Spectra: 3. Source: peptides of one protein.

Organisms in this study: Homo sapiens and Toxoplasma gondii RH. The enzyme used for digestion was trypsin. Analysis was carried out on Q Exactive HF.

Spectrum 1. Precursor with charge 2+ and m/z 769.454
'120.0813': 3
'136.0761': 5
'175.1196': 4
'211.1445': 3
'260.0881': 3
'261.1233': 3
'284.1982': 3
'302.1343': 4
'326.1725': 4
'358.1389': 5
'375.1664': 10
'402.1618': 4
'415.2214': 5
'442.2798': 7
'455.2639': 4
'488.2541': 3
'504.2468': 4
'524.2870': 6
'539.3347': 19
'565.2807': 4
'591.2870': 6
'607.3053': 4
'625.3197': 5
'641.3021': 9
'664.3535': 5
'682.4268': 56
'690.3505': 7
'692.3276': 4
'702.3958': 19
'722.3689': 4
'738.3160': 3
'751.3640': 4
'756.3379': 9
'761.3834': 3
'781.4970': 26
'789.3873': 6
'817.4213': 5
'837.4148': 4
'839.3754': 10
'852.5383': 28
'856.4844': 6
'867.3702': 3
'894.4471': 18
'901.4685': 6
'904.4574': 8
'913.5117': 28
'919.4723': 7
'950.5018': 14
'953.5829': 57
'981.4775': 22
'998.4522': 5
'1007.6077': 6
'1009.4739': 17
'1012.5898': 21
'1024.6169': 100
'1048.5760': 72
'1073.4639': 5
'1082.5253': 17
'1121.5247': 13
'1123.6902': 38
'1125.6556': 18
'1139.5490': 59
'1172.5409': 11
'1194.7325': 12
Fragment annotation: y1 175.1196 | y6 682.4268 | y7 781.4970 | y8 852.5383 | y9 953.5829 | y10 1024.6169 | y11 1123.6902 | y12 1194.7325 | b4 415.2214 | b9 856.4844 | y4-NH3 455.2639 | y10-NH3 1007.6077 | b3-H2O 326.1725 | int TEA 302.1343
Match: LTEAVATAVPLPTVR
Match confidence: 99%

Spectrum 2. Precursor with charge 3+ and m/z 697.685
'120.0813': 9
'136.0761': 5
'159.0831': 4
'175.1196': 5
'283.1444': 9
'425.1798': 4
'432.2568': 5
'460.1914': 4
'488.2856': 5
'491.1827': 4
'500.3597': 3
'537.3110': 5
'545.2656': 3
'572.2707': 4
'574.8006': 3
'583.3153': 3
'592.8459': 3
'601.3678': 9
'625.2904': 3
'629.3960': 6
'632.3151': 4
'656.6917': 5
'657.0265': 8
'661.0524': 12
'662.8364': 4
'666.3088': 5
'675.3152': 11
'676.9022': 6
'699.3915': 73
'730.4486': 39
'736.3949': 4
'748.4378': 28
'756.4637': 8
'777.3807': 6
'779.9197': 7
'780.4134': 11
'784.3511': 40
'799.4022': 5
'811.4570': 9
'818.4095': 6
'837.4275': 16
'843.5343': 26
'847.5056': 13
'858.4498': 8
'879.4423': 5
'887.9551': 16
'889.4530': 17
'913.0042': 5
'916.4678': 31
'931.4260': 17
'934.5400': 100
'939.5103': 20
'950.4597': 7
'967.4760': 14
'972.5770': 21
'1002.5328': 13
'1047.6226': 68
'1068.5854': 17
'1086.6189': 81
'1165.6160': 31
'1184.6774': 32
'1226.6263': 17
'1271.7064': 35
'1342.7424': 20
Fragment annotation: y1 175.1196 | y4 488.2856 | y5 601.3678 | y6 748.4378 | y7 847.5056 | y8 934.5400 | y9 1047.6226 | y10 1184.6774 | y10^2+ 592.8459 | y11 1271.7064 | y12 1342.7424 | y13^2+ 736.3949 | y14^2+ 779.9197 | y15^2+ 837.4275 | y16^2+ 887.9551 | y17^2+ 916.4678 | y16-NH3^2+ 879.4423 | int EASH 425.1798 | Imm-F 120.0813
Match: GTTGTDSEASHLSVFLEAIR
Match confidence: 99%

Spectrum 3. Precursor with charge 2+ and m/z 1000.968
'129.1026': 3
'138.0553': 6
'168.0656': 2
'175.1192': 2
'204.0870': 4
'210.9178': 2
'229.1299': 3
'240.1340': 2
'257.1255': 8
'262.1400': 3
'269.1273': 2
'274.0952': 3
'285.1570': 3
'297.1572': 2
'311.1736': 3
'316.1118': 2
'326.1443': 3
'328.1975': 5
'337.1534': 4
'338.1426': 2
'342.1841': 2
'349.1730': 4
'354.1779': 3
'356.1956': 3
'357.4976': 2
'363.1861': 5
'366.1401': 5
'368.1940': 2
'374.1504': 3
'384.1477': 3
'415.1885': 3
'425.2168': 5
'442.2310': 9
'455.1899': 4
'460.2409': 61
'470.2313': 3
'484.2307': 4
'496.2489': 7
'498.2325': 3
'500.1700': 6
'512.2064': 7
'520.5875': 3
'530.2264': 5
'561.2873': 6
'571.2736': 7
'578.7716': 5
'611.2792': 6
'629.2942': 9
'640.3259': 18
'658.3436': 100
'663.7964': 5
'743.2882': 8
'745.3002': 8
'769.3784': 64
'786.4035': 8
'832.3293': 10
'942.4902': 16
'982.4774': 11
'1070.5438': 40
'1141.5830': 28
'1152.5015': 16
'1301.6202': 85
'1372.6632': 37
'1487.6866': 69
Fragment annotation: y3 363.1861 | y4 460.2409 | y5 561.2873 | y6 658.3436 | y7 786.4035 | y9 942.4902 | y11 1070.5438 | y12 1141.5830 | y13 1301.6202 | y14 1372.6632 | y15 1487.6866 | b4 285.1570 | b5 356.1956 | b8 629.2942 | y4-H2O 442.2310 | y6-H2O 640.3259 | y7-NH3 769.3784 | y10-NH3 982.4774 | b6-H2O 425.2168 | b7-H2O 496.2489 | b8-H2O 611.2792 | a2 129.1026 | a5 328.1975 | int GAGA 257.1255 | int AC(+57.02)AA 374.1504
Match: VGAGASADAC(+57.02)AAGGVQPTPSEK
Match confidence: 90%

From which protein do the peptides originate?
RNA pseudouridine synthase domain containing protein (BN1205_108140, B9QMH6, Toxoplasma gondii).